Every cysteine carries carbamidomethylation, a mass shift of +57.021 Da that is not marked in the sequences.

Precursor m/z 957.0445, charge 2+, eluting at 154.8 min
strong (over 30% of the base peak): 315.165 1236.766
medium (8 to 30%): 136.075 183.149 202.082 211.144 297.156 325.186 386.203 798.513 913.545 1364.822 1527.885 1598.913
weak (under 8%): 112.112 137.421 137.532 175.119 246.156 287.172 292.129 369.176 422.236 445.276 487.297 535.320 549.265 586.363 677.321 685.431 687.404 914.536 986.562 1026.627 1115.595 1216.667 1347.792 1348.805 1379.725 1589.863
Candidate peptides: {"NSLAYQPLLDLVVQLAR": 0.99}
Mods: none
Formula: C87H145N23O25
Calculated monoisotopic mass: 1912.0782 Da
Precursor mass error: -2.0 ppm
Share of listed intensity explained: 79%
Backbone bonds with an ion: 13 of 16
Matched peaks:
m/z 175.119: y1
m/z 246.156: y2
m/z 487.297: y4
m/z 586.363: y5
m/z 685.431: y6
m/z 798.513: y7
m/z 913.545: y8
m/z 1026.627: y9
m/z 1236.766: y11
m/z 1364.822: y12
m/z 1527.885: y13
m/z 1598.913: y14
m/z 202.082: b2
m/z 315.165: b3
m/z 386.203: b4
m/z 549.265: b5
m/z 677.321: b6
m/z 1347.792: y12-NH3
m/z 297.156: b3-H2O
m/z 369.176: b4-NH3
m/z 287.172: a3
m/z 183.149: internal PL-CO
m/z 211.144: internal PL
m/z 292.129: internal YQ
m/z 136.075: Y immonium
m/z 1348.805: y12-NH3+i

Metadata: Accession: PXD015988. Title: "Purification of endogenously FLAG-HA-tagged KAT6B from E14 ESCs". This one is from Mus musculus. Sample conditions: strain: E14 embryonic stem cells; material: nuclear extract; genotype: endogenous N-terminal FLAG-HA-tagged Kat6b; treatment: FLAG affinity purification, bait KAT6B; extract: anti-FLAG pull-down eluate, in-gel trypsin digest. The enzyme used for digestion was trypsin. Acquisition details: instrument Orbitrap Fusion Lumos, fragmentation HCD.